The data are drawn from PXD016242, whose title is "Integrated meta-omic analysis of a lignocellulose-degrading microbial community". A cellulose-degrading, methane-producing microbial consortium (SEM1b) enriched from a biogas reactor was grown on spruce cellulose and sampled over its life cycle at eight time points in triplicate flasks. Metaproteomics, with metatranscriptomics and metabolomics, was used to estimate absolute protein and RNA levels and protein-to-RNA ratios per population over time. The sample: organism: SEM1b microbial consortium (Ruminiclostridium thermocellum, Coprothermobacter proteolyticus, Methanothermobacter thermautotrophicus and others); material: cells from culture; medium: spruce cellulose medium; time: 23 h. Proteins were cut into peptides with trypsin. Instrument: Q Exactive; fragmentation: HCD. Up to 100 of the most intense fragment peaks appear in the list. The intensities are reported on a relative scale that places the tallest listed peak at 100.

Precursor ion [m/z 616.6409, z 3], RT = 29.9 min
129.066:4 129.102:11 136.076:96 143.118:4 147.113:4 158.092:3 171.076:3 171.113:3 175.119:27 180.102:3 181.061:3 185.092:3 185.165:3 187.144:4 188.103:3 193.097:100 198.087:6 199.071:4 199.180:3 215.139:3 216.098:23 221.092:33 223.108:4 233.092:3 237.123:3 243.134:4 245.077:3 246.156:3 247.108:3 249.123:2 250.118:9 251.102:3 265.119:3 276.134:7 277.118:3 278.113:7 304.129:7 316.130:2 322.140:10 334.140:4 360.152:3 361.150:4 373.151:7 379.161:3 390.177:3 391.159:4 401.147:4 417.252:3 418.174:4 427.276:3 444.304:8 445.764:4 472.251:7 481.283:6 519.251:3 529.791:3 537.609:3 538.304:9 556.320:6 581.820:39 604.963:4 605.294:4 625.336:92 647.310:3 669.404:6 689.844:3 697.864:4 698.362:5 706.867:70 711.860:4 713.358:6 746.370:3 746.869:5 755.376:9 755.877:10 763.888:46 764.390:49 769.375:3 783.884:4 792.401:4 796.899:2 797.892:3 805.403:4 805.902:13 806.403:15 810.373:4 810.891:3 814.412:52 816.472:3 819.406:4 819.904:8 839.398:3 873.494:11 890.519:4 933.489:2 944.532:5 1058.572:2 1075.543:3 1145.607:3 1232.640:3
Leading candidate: GYTNYSSNAGFIELRR
Posterior probability: 99%
Monoisotopic mass: 1846.8962 Da; Precursor mass error: +2.5 ppm; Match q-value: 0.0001; Neutral mass: 1846.901 Da
Fragment assignments: int(AG) at 129.07; Imm-Y at 136.08; y1-NH3 at 158.09; y1 at 175.12; int(TN-CO) at 188.10; a2 at 193.10; int(TN-H2O) at 198.09; int(IE-CO) at 215.14; int(TN) at 216.10; b2 at 221.09; int(YS-CO) at 223.11; int(YS-H2O) at 233.09; int(YT-CO) at 237.12; int(IE) at 243.13; int(YT-H2O) at 247.11; int(NY-CO) at 250.12; int(YS) at 251.10; int(YT) at 265.12; int(AGF) at 276.13; int(NY) at 278.11; b3-H2O at 304.13; b3 at 322.14; int(SSNA) at 360.15; int(YTN-H2O) at 361.15; int(YTN) at 379.16; int(NAGF) at 390.18; y6++ at 417.25; b4-H2O at 418.17; y3-NH3 at 427.28; y3 at 444.30; y7++ at 445.76; y8++ at 481.28; y9-NH3++ at 529.79; y9++ at 538.30; y4-NH3 at 556.32; y10++ at 581.82; y11++ at 625.34; y5-NH3 at 669.40; y12-H2O++ at 697.86; y12-H2O++ iso1 at 698.36; y12++ at 706.87; y13-NH3++ at 755.38; y13-NH3++ iso1 at 755.88; y13++ at 763.89; y13++ iso1 at 764.39; y14-H2O++ at 805.40; y14-NH3++ at 805.90; y14-NH3++ iso1 at 806.40; y14++ at 814.41; y6-NH3 at 816.47; y7-NH3 at 873.49; y7 at 890.52; y8-NH3 at 944.53; y9-NH3 at 1058.57; y10-NH3 at 1145.61; y11-NH3 at 1232.64